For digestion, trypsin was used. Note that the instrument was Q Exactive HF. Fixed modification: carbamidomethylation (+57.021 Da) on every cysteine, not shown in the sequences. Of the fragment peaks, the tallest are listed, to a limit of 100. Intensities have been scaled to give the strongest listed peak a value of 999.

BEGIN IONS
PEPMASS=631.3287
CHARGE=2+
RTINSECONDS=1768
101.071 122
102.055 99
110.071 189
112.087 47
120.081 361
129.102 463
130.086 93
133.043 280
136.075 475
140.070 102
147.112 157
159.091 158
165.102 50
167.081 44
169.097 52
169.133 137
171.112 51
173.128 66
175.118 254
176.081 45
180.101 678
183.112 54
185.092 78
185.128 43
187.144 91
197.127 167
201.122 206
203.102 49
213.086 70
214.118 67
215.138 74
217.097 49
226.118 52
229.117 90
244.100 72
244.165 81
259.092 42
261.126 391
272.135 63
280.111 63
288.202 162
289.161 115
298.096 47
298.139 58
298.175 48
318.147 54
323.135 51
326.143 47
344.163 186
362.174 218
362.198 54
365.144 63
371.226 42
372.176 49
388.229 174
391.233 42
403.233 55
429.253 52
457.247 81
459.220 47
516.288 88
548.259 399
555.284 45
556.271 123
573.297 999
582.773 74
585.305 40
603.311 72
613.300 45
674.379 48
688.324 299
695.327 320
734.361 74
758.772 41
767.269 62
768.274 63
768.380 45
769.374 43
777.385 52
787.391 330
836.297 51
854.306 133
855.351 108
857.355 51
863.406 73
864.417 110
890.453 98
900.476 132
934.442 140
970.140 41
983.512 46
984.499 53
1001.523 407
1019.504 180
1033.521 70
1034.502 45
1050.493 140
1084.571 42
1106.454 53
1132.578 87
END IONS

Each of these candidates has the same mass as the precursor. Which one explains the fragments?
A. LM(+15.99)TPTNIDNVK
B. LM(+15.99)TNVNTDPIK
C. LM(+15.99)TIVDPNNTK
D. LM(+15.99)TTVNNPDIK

C (LM(+15.99)TIVDPNNTK).

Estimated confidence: 0.99
What each peak is:
| m/z | ion |
|---|---|
| 573.297 | y5 |
| 129.102 | y1-H2O |
| 1001.523 | y9 |
| 261.126 | b2 |
| 787.391 | y7 |
| 688.324 | y6 |
| 362.174 | b3 |
| 344.163 | b3-H2O |
| 197.127 | b2-CH4SO |
| 147.112 | y1 |
| 900.476 | y8 |
| 556.271 | y5-NH3 |
| 130.086 | y1-NH3 |
| 457.247 | b4-H2O |
| 362.198 | y3 |
| 984.499 | y9-NH3 |
| 298.175 | b3-CH4SO |
| 326.143 | internal PNN |
| 459.220 | y4-NH3 |
| 983.512 | y9-H2O |
| 555.284 | y5-H2O |